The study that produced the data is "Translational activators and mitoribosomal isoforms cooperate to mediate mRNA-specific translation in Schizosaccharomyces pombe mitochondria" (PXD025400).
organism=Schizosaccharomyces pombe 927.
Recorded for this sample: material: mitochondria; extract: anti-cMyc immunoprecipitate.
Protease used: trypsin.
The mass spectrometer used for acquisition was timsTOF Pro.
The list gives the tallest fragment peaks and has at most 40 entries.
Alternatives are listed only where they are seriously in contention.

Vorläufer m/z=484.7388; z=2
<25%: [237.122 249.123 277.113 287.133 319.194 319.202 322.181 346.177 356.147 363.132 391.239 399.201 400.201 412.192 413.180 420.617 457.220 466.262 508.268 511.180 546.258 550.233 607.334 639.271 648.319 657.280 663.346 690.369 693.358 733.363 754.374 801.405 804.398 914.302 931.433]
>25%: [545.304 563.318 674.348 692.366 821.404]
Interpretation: FEEPFTAK
Probability correct: 99%
Molecular formula: C46H65N9O14
Calculated mass: 967.4651 Da
Intensity explained: 58%
Cleavages seen: 5 of 7
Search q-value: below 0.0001
Measured neutral mass: 967.463 Da
Peak identities: y5 563.318; y7 821.404; y6 692.366; y6-H2O 674.348; y5-H2O 545.304; y3 319.194; a2 249.123; internal PFT 346.177; y4 466.262; b2 277.113